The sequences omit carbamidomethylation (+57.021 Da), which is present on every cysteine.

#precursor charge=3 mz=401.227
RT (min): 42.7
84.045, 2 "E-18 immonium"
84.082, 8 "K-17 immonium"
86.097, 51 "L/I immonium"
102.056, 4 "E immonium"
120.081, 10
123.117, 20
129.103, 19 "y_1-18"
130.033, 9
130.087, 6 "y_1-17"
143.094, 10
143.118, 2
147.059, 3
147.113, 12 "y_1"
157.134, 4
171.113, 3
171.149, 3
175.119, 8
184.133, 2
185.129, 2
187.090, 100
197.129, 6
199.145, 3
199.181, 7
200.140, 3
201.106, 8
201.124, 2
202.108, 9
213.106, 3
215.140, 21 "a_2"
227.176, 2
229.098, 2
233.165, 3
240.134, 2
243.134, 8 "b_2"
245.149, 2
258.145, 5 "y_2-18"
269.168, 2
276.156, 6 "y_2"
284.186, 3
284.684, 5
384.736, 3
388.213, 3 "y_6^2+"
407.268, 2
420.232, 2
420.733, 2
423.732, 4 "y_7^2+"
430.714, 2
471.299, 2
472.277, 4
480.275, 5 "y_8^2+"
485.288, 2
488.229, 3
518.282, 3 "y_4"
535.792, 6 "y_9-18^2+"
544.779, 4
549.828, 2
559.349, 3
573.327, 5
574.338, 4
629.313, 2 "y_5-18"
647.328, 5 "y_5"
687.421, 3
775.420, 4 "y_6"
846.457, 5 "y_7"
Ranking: {"LELAKELEEK": 0.99}
Chemical formula: C53H92N12O19; Calculated mass: 1200.6602 Da; Bonds covered: 7 of 9; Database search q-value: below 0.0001; Protein match: Phosphoglycerate kinase (Esi_0151_0005, D8LFP9); Location: 291-300; Taxon: Ectocarpus siliculosus; Measured neutral mass: 1200.659 Da; Order taken from the database: L1-E2, L7-E8

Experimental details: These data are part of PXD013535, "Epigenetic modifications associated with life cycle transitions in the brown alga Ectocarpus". The sample was prepared from Ectocarpus siliculosus. The sample: strain: Ec32; material: histones from isolated nuclei; extract: acid-extracted histones, SDS-PAGE gel band, protease digest. Proteolysis was carried out with trypsin. The fragmentation method was HCD, and the measurements were made on Q Exactive HF-X.